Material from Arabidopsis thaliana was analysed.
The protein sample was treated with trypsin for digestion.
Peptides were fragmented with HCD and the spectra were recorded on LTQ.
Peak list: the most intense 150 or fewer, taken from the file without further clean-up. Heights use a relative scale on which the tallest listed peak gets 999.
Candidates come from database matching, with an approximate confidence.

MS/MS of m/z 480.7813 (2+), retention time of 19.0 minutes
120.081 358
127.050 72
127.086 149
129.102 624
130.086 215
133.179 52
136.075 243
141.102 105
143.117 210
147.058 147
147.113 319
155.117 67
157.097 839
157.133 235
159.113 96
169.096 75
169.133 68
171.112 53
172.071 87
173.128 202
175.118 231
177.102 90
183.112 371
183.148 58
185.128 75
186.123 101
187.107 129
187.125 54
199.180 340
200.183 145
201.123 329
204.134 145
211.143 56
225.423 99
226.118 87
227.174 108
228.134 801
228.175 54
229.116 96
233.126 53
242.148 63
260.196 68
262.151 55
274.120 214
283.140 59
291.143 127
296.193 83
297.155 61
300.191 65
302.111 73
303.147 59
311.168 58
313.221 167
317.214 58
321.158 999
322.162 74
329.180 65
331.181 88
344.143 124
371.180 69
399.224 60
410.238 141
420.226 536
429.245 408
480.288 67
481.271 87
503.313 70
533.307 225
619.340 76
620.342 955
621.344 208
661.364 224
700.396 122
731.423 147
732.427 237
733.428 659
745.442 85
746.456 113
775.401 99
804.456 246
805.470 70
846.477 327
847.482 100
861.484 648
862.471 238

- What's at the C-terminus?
  That is lysine (K).

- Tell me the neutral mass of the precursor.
  Evaluating 2 × (m/z − 1.00728) gives 959.548 Da.

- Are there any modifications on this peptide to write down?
  Yes, namely propionamide on C8.

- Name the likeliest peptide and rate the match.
  VGALSIVC[Propionamide]K (0.90)

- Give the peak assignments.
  [(129.10, "a2"), (130.09, "y1-17"), (147.11, "y1"), (157.10, "b2"), (157.13, "int. AL-28"), (173.13, "int. LS-28"), (183.11, "int. LS-18"), (185.13, "int. AL"), (201.12, "int. LS"), (228.13, "b3"), (242.15, "int. GAL"), (274.12, "int. VC[Propionamide]"), (300.19, "int. SIV"), (303.15, "y2-18"), (321.16, "y2"), (322.16, "y2 isotope"), (329.18, "int. GALS"), (410.24, "b5-18"), (420.23, "y3"), (533.31, "y4"), (620.34, "y5"), (621.34, "y5 isotope"), (733.43, "y6"), (804.46, "y7"), (861.48, "y8")]